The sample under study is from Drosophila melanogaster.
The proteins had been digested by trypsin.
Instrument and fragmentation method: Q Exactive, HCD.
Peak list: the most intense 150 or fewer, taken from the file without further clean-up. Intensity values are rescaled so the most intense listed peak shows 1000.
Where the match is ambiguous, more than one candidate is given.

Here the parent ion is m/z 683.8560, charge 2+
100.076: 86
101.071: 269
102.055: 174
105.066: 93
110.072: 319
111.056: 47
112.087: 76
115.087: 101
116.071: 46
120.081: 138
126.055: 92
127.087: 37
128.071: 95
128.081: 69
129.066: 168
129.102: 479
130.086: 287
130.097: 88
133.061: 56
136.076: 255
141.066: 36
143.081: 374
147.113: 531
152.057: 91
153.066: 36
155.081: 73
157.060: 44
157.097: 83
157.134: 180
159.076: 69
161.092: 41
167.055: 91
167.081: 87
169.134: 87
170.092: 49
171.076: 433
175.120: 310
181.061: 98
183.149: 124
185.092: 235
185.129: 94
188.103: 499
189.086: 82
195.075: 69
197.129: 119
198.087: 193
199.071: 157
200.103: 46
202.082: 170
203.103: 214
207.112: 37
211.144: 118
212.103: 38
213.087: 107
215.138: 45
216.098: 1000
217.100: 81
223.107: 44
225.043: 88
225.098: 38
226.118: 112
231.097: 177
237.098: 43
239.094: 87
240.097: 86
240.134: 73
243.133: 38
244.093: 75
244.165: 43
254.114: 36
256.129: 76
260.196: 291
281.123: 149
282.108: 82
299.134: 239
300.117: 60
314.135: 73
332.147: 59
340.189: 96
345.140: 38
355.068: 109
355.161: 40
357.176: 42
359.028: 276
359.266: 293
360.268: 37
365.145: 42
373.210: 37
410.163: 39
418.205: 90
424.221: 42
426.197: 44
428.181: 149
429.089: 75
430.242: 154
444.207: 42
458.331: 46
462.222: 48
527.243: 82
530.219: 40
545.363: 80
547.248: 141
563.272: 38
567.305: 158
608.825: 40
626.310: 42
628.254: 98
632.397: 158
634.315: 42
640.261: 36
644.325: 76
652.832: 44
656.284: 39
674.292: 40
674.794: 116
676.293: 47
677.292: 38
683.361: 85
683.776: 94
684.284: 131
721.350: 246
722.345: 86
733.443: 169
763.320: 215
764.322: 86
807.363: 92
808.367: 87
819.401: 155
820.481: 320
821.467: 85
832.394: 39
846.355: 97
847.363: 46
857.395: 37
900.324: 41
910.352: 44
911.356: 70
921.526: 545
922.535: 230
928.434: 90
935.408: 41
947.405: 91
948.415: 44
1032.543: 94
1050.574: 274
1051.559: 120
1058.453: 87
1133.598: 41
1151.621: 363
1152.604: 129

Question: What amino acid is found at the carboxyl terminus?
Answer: That is lysine (K).

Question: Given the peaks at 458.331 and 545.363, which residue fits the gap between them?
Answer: The gap equals 87.032 and corresponds to serine (S), which has a residue mass of 87.032.

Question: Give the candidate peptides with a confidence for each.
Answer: NTTETSTSSVVIK (0.99)

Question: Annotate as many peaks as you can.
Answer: 102.055 immonium E, 129.102 y1-H2O, 130.086 y1-NH3, 147.113 y1, 188.103 a2, 198.087 b2-H2O, 199.071 b2-NH3, 216.098 b2, 217.100 b2 13C, 260.196 y2, 299.134 b3-H2O, 300.117 b3-NH3, 314.135 int(TTE-H2O), 332.147 int(TTE), 359.266 y3, 360.268 y3 13C, 373.210 int(SSVV), 428.181 b4-H2O, 458.331 y4, 530.219 b5-NH3, 545.363 y5, 567.305 y11-H2O++, 632.397 y6, 733.443 y7, 820.481 y8, 921.526 y9, 922.535 y9 13C, 1032.543 y10-H2O, 1050.574 y10, 1133.598 y11-H2O, 1151.621 y11

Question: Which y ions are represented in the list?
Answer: y1, y2, y3, y4, y5, y6, y7, y8, y9, y10 and y11.

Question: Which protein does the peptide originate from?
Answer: Lethal(2) giant larvae protein (l(2)gl, P08111), residues 1120 to 1132.